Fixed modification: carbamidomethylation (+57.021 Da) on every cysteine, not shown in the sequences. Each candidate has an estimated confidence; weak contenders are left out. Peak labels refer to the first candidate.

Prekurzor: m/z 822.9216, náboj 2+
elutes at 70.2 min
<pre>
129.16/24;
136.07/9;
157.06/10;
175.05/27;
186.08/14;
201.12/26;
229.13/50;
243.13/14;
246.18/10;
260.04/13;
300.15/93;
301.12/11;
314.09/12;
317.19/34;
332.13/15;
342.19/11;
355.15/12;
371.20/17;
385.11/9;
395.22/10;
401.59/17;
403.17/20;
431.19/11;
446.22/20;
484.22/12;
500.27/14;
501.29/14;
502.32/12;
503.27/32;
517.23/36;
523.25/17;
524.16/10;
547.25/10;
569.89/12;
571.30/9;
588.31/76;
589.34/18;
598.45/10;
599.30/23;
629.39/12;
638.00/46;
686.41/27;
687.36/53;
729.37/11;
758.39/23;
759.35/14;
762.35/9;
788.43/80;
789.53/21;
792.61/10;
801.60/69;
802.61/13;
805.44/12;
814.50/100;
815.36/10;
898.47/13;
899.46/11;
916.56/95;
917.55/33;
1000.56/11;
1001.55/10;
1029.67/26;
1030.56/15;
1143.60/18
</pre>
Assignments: 157.06: y1-H2O | 175.05: y1 | 201.12: a2 | 229.13: b2 | 246.18: y2 | 300.15: b3 | 317.19: y3 | 403.17: a4 | 431.19: b4 | 446.22: y4 | 484.22: b5-H2O | 500.27: y5-NH3 | 517.23: y5 | 571.30: y6-NH3 | 588.31: y6 | 589.34: y6 M+1 | 599.30: b6-NH3 | 687.36: y7 | 729.37: b7 | 788.43: y8 | 789.53: y8 M+1 | 898.47: y9-H2O | 916.56: y9 | 917.55: y9 M+1 | 1029.67: y10 | 1030.56: y10 M+1 | 1143.60: y11
Rank 1: VEAMANLQTVAAEAAR [99%]
Molecular formula: C68H117N21O24S
Calculated monoisotopic mass: 1643.8301 Da
Matched intensity: 56%
Order not shown by the fragments: V1-E2

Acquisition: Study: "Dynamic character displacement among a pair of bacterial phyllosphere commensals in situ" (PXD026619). Species in the dataset: Rhizobium sp. Leaf68 and Sphingomonas sp. Leaf257. Two leaf commensal bacteria, Sphingomonas Leaf257 and Rhizobium Leaf68, were recovered from Arabidopsis phyllosphere after mono- or co-colonization and their proteomes compared. Growth on agar served as a reference to in planta conditions. The aim was to test whether co-occurrence shifts proteome allocation. The protease used was trypsin. Run on Orbitrap Fusion, fragmented with HCD. Fragments were measured at unit resolution, so match them within 0.5 m/z.